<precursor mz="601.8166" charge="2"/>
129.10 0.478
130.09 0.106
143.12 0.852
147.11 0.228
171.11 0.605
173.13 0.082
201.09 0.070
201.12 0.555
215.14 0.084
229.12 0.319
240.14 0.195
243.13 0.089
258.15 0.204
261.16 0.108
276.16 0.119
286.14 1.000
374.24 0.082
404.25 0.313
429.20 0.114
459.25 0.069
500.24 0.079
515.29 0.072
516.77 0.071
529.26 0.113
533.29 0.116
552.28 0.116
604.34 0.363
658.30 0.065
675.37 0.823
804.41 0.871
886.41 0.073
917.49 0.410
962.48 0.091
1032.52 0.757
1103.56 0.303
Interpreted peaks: y1 = 147.11, y2 = 276.16, y3 = 404.25, y4 = 533.29, y5 = 604.34, y6 = 675.37, y7 = 804.41, y8 = 917.49, y8²⁺ = 459.25, y9 = 1032.52, y9²⁺ = 516.77, y10 = 1103.56, y10²⁺ = 552.28, b2 = 171.11, b3 = 286.14, y1-H2O = 129.10, y1-NH3 = 130.09, y4-H2O = 515.29, a2 = 143.12, a3 = 258.15, internal EA = 201.09, internal DL-CO = 201.12, internal LE-CO = 215.14, internal DL = 229.12, internal LE = 243.13, internal ADLE = 429.20
Top hit: VADLEAAEKEK (confident)
PTMs: none; Theoretical neutral mass: 1201.6190 Da; Intensity explained: 91%; Cleavages seen: 10 of 10; Source protein: alpha-L-fucosidase (A0A3Q7J033); Protein positions: 761-771; Species: Solanum lycopersicum

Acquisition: Sample: Solanum lycopersicum. Conditions of this sample: strain: Micro-Tom; material: stamens from 10 mm floral buds. Protease used: trypsin. Data acquired on Q Exactive.